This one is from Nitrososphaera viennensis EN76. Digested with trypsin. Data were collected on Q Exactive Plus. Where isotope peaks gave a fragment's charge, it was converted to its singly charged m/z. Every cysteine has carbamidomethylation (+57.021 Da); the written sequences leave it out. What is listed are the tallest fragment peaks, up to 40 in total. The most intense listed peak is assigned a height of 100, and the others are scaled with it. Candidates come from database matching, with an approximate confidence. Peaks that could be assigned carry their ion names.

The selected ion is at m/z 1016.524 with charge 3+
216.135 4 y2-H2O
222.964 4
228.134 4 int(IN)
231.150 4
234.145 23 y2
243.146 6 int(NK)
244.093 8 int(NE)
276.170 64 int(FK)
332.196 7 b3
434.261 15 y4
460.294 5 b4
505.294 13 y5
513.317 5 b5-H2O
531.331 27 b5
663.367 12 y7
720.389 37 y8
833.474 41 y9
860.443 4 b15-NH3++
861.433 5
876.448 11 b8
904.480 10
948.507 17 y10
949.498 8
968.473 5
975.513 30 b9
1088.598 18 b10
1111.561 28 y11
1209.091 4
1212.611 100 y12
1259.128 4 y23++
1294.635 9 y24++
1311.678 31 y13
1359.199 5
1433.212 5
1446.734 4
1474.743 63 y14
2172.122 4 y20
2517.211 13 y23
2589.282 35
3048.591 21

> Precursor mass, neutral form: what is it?
3046.550 Da, which is the difference m/z − 1.00728 multiplied by 3.

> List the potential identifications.
1. AIFKATEDVINENKYVTYDLGGTASLSK (confidence 99%)

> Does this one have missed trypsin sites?
n = 2; after K4 and K14.

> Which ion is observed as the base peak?
The m/z 1212.611 peak is y12, meaning the last 12 residues (TYDLGGTASLSK), charge 1+.